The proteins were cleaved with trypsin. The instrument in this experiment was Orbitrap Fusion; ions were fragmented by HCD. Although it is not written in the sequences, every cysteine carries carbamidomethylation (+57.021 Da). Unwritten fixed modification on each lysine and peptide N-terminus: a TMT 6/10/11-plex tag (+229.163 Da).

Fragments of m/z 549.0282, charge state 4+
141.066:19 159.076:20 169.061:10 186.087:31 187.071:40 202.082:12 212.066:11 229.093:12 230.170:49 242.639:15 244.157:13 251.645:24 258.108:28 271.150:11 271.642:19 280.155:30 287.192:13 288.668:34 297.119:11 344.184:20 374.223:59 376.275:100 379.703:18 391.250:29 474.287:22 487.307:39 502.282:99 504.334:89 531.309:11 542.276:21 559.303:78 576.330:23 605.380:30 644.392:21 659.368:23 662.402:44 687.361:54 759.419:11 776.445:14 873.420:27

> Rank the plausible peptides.
GSQGQADAASSNNNGTQK
Probability: 99%

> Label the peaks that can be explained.
mz,ion
141.066,int(AS-H2O)
159.076,int(AS)
186.087,int(QG)
187.071,int(AD)
202.082,int(SN)
229.093,int(NN)
230.170,tag ion
244.157,y2-NH3++
258.108,int(ADA)
287.192,b1+
374.223,b2+
376.275,y1+
474.287,a3+
487.307,y2-NH3+
502.282,b3+
504.334,y2+
531.309,a4+
542.276,b4-NH3+
559.303,b4+
605.380,y3+
644.392,y4-H2O+
659.368,a5+
662.402,y4+
687.361,b5+
759.419,y5-NH3+
776.445,y5+
873.420,b7+

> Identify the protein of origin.
Cleavage and polyadenylation specificity factor subunit 5 (Cpsf5, Q0E8G6), residues 18 to 35.